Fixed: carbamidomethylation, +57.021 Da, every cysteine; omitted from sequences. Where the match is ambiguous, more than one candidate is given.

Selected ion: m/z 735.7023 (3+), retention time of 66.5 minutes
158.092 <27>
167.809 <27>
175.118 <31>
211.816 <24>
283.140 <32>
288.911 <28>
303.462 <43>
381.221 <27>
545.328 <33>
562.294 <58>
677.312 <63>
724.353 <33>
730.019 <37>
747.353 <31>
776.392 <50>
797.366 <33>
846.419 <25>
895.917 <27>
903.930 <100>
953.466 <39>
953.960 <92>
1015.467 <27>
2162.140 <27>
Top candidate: GNKVDVVKGEAYFVDSNSVR with a sodium ion in place of a proton (+21.982 Da); the site is not settled
P(correct): 0.40
Also possible: none of these 0.60
Labelled peaks:
y16^2 903.930
y6 677.312
y5 562.294
y7 776.392
y17^2 953.466
parent-NH3^3 730.019
b3-NH3 283.140
y1 175.118
y13^2 747.353
b4-H2O 381.221
y1-NH3 158.092
y15^2 846.419

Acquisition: This sample is of Bacillus atrophaeus ATCC 9372 origin. Shotgun proteomics was used to catalogue the proteome of Bacillus atrophaeus spores, a biological indicator used to test decontamination procedures. Four spore protein samples were analysed. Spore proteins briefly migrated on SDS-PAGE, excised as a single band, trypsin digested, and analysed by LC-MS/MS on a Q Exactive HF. Cleavage enzyme: trypsin. Instrument: Q Exactive HF.